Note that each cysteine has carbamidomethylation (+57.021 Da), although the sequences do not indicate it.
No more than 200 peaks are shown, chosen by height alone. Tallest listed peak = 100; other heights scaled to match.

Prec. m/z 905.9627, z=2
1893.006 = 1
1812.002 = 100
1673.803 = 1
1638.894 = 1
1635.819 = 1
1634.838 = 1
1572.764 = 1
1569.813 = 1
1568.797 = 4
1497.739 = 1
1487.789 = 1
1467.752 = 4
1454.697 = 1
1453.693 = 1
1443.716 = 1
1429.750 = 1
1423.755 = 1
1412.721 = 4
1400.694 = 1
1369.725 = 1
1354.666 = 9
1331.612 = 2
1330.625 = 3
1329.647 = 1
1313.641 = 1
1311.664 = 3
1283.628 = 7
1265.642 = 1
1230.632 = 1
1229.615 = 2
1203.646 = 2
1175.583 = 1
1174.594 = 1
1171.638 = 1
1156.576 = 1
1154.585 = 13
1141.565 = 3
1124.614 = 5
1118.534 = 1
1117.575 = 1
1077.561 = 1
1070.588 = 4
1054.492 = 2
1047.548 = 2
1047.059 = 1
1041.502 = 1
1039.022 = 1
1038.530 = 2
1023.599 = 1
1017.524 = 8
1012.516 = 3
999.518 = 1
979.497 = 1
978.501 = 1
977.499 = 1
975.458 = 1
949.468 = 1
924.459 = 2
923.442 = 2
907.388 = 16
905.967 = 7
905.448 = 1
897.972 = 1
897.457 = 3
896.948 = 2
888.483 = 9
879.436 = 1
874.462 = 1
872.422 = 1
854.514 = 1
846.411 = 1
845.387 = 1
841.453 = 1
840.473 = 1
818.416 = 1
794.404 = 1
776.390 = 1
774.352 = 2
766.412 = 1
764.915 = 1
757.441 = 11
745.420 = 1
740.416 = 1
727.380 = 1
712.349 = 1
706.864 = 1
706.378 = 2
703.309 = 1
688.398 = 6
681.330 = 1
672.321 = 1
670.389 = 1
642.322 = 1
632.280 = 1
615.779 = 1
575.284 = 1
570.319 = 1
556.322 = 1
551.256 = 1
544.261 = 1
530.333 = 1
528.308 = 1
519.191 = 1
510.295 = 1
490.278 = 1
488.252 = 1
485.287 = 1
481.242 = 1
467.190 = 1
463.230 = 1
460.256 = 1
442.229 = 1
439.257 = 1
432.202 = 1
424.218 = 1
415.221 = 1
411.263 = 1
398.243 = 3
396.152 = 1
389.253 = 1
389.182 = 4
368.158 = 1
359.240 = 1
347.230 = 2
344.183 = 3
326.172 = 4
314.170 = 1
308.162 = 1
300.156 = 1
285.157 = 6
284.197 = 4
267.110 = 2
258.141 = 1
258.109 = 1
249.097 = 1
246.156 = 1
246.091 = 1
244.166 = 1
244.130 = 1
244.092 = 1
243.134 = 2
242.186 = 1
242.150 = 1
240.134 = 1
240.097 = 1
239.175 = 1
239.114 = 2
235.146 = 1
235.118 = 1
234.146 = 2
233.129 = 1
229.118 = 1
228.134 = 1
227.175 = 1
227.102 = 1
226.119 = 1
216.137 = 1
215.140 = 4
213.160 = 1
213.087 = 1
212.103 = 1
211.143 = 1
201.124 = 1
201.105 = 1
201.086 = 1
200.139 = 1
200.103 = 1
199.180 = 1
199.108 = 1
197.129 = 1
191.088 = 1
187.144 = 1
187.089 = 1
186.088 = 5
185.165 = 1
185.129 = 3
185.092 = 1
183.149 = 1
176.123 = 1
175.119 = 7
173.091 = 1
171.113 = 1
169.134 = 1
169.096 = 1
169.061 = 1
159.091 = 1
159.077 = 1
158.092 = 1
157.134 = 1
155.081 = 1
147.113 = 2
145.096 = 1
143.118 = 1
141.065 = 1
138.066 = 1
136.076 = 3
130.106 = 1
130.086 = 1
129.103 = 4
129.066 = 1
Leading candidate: EITLAEHEMPGLMAIR
Confidence: secure
Mods: none
Calculated monoisotopic mass: 1809.9117 Da
Explained intensity: 28%
Cleavages seen: 11 of 15
Protein match: Adenosylhomocysteinase (ahcY, A0ABY3Z5Q4)
Protein positions: 24-39
Protein's organism: Streptomyces rimosus
Residues whose order the peaks leave open: E1-I2, P10-L12, A14-I15
Fragment matches:
y(1): 175.119
y(3): 359.240
y(4): 490.278
y(7): 757.441
y(8): 888.483
y(9): 1017.524
y(10): 1154.585
y(11): 1283.628
y(11)^2+: 642.322
y(12): 1354.666
y(13): 1467.752
y(14): 1568.797
b(2): 243.134
b(3): 344.183
b(5): 528.308
b(7): 794.404
b(8): 923.442
b(9): 1054.492
y(1)-NH3: 158.092
y(7)-NH3: 740.416
y(9)-H2O: 999.518
b(3)-H2O: 326.172
b(4)-H2O: 439.257
b(5)-H2O: 510.295
b(7)-H2O: 776.390
a(2): 215.140
a(7): 766.412
precursor-NH3^2+: 897.457
precursor^2+: 905.967
int. LAE: 314.170
int. EHE: 396.152
int. TLAE: 415.221
int. AEHE: 467.190
y(1) isotope: 176.123
y(14) isotope: 1569.813

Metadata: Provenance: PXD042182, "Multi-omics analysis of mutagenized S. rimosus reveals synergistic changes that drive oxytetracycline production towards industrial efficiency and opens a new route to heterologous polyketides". Sample origin: Streptomyces rimosus subsp. rimosus. Conditions of this sample: material: cells. For digestion, trypsin was used. Mass spectrometer used: Q Exactive HF. Fragment peaks have been charge-reduced to 1+ wherever their charge could be determined.